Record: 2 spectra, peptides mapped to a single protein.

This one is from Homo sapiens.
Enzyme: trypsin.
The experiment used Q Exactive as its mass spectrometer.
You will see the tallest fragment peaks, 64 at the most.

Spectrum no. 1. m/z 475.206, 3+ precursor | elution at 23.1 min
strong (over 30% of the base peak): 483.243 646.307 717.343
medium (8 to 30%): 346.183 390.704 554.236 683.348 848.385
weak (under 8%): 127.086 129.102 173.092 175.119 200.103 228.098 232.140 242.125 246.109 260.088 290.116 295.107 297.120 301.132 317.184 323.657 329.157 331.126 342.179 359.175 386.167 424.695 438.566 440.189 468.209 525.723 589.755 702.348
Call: SGTAGDSMAYHNGR
Confidence: 0.99
Peak annotations: y1 = 175.119, y2 = 232.140, y3 = 346.183, y4 = 483.243, y4++ = 242.125, y5 = 646.307, y5++ = 323.657, y6 = 717.343, y6++ = 359.175, y7 = 848.385, y7++ = 424.695, y8++ = 468.209, y9++ = 525.723, y10++ = 554.236, y11++ = 589.755, b3 = 246.109, y3-NH3 = 329.157, b3-H2O = 228.098, int(TA) = 173.092, int(GDS) = 260.088, int(SMA) = 290.116, int(YH) = 301.132, int(AGDS) = 331.126

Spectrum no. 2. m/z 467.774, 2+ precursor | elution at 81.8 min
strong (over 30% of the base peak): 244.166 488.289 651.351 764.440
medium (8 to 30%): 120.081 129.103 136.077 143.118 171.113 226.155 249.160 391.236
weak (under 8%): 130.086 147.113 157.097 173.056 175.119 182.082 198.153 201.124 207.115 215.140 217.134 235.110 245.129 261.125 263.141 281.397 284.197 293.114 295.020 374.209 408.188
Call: GLLYPFPK
Confidence: 0.99
Peak annotations: y1 = 147.113, y2 = 244.166, y3 = 391.236, y4 = 488.289, y5 = 651.351, y6 = 764.440, b2 = 171.113, b3 = 284.197, y1-H2O = 129.103, y1-NH3 = 130.086, y2-H2O = 226.155, y3-NH3 = 374.209, a2 = 143.118, int(PF-CO) = 217.134, int(PF) = 245.129, int(YP) = 261.125, Imm-F = 120.081, Imm-Y = 136.077

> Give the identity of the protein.
Tenascin (TNC, P24821).